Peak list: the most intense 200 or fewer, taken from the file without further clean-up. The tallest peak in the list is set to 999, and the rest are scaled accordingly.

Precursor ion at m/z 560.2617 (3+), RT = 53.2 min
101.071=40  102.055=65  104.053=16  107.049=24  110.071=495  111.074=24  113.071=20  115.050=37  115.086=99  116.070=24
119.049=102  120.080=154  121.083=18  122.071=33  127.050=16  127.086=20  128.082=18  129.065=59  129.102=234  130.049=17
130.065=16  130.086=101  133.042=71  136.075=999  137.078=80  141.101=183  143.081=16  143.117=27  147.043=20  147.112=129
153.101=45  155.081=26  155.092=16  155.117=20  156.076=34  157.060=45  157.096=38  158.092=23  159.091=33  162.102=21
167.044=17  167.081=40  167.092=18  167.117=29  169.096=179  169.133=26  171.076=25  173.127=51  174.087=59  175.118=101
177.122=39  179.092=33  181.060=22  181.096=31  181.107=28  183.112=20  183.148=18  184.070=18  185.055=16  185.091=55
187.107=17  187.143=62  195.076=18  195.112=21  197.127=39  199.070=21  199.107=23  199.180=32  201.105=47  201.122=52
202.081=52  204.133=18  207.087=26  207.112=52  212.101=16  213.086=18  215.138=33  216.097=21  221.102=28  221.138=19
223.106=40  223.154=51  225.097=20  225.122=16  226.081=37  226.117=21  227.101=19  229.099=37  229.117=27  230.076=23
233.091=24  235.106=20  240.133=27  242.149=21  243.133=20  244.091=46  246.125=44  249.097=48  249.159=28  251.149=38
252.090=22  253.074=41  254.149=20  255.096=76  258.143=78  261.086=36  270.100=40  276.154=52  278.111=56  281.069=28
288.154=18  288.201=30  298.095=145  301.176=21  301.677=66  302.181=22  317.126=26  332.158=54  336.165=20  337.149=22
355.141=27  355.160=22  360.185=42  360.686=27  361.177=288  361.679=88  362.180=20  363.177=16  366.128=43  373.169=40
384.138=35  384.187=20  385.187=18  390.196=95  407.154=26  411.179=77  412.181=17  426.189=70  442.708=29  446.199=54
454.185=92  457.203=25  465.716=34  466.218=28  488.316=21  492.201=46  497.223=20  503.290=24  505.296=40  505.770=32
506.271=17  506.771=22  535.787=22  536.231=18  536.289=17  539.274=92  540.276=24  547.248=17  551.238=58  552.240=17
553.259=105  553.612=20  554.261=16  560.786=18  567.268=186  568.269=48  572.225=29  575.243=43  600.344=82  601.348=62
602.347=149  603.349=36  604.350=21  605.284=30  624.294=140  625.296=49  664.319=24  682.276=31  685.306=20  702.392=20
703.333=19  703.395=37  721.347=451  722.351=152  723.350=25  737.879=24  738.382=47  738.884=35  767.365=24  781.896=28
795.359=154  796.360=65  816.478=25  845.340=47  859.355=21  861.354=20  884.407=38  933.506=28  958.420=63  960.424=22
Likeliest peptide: GVC[+57.0215]HIPMYPAYNEK
Certainty: 99%
Mods: carbamidomethylation on C3
Molecular formula: C75H111N19O21S2
Calculated mass: 1677.7643 Da
Share of listed intensity explained: 57%
Bond coverage: 12 of 13
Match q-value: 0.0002
Taxon: Brugia malayi
Observed mass: 1677.763 Da
Order not shown by the fragments: G1-V2
Ions assigned:
- 102.055: immonium E
- 104.053: immonium M
- 110.071: immonium H
- 111.074: immonium H M+1
- 129.102: a2
- 130.086: y1-NH3
- 133.042: immonium C(cam)
- 136.075: immonium Y
- 137.078: immonium Y M+1
- 141.101: PA-CO internal
- 147.112: y1
- 157.096: b2
- 169.096: PA internal
- 201.105: PM-CO internal
- 207.112: AY-CO internal
- 216.097: NE-CO internal
- 223.154: HI-CO internal
- 226.081: NE-H2O internal
- 229.099: PM internal
- 235.106: AY internal
- 244.091: NE internal
- 251.149: HI internal
- 258.143: y2-H2O
- 270.100: C[+57.0215]H-CO internal
- 276.154: y2
- 278.111: YN internal
- 298.095: C[+57.0215]H internal
- 317.126: b3
- 332.158: YPA internal
- 361.177: y6^2+
- 361.679: y6^2+ M+1
- 362.180: y6^2+ M+2
- 373.169: y3-NH3
- 390.196: y3
- 407.154: YNE internal
- 411.179: C[+57.0215]HI internal
- 412.181: C[+57.0215]HI internal M+1
- 426.189: a4
- 442.708: y7^2+
- 446.199: PAYN internal
- 454.185: b4
- 536.231: y4-NH3
- 539.274: a5
- 540.276: a5 M+1
- 553.259: y4
- 554.261: y4 M+1
- 567.268: b5
- 568.269: b5 M+1
- 575.243: PAYNE internal
- 624.294: y5
- 625.296: y5 M+1
- 664.319: b6
- 703.333: y6-H2O
- 721.347: y6
- 722.351: y6 M+1
- 723.350: y6 M+2
- 767.365: a7
- 795.359: b7
- 796.360: b7 M+1
- 884.407: y7
- 958.420: b8

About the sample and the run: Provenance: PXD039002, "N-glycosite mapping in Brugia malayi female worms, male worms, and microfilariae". Organism of origin: Brugia malayi. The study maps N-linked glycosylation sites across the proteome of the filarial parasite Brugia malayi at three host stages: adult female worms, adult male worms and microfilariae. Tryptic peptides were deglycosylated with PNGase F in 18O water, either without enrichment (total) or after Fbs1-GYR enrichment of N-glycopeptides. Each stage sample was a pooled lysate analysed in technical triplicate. Recorded for this sample: material: microfilariae; time: microfilariae; treatment: PNGase F deglycosylation in 18O water; extract: total tryptic peptides (no enrichment). Cleaved with trypsin. Spectra were acquired by HCD fragmentation; the instrument was Q Exactive.